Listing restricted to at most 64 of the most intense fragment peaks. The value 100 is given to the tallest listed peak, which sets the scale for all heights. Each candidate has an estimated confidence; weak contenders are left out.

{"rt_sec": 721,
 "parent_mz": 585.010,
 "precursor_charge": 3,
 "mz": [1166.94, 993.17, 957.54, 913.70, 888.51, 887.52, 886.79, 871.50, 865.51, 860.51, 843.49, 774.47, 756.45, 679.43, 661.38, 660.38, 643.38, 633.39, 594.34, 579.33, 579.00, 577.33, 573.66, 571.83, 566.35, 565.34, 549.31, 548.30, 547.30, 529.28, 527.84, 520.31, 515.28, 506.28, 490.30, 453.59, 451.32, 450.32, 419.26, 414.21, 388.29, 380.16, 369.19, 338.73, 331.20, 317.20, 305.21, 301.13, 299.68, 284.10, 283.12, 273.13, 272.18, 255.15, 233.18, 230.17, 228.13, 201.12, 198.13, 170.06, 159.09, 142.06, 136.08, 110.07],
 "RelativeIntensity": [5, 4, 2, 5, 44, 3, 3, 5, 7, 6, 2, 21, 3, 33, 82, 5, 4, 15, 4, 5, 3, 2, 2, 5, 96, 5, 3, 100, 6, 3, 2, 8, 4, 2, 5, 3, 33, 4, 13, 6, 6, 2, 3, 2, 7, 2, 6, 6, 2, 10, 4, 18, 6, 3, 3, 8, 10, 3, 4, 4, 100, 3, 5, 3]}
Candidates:
* [+304.2071]-NEIINWLDK[+304.2071] (99%)
Modifications: a TMTpro tag on the N-terminus and a TMTpro tag on K9; Molecular formula: C68[13C]14H131N15[15N]4O22; Explained intensity: 78%; Cleavages seen: 8 of 8; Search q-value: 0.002; Species: Homo sapiens; Measured neutral mass: 1752.008 Da; Stretches of unproven order: none
Assigned peaks: {"159.09": "imm. W", "228.13": "int. IN", "273.13": "int. NW-CO", "301.13": "int. NW", "305.21": "whole tag", "414.21": "int. INW", "419.26": "b1+", "451.32": "y1+", "520.31": "a2+", "548.30": "b2+", "566.35": "y2+", "579.00": "precursor-H2O+++", "579.33": "precursor-NH3+++", "633.39": "a3+", "661.38": "b3+", "679.43": "y3+", "756.45": "b4-H2O+", "774.47": "b4+", "860.51": "a5+", "865.51": "y4+", "888.51": "b5+"}

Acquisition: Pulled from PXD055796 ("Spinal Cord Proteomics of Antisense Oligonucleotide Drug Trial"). Source organism: Homo sapiens. Conditions of this sample: run type: fraction series; material: spinal cord tissue; extract: high-pH reversed-phase peptide fraction; fraction: 05. The protease here was trypsin. Acquisition details: instrument Orbitrap Astral, fragmentation HCD.